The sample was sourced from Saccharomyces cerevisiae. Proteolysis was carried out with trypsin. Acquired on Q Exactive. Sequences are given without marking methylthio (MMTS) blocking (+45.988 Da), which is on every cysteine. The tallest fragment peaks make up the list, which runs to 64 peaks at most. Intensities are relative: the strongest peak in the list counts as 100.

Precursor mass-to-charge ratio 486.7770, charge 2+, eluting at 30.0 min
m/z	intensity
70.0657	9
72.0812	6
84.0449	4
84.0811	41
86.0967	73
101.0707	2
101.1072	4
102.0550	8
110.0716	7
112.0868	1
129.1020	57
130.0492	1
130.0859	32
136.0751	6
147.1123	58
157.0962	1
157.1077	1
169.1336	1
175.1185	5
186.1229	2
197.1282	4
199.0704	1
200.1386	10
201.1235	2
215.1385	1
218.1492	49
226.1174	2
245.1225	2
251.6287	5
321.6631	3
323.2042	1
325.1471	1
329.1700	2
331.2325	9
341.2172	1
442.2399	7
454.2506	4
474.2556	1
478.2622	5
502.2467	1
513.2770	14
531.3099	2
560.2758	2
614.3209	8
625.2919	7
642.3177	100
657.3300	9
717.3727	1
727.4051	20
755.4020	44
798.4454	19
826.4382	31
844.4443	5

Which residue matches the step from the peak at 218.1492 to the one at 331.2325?
gap=113.0833; residue=leucine or isoleucine (L/I); residue mass=113.0841

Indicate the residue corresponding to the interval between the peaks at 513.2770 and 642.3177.
The residue matching the gap of 129.0407 is glutamate (E), residue mass 129.0426.

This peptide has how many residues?
Residue count: 9.

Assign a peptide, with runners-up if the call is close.
1. RVGEAEIAK | almost certain

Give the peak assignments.
ion	m/z
y1+ +K	147.1123
y2+ +A	218.1492
y3+ +I	331.2325
y5+ +AE	531.3099
y7+ +GE	717.3727
b4+	442.2399
b5+ +A	513.2770
b6+ +E	642.3177
b6++	321.6631
b7+ +I	755.4020
b8+ +A	826.4382
y1-H2O+	129.1020
y1-NH3+	130.0859
y2-H2O+	200.1386
y2-NH3+	201.1235
b6-NH3+	625.2919
a6+	614.3209
a7+	727.4051
a8+	798.4454
p-NH3++	478.2622
internal-VG	157.0962
immonium V	72.0812
immonium E-H2O	84.0449
immonium K-NH3	84.0811
immonium L/I	86.0967
immonium K	101.1072
immonium E	102.0550
immonium R-NH3	112.0868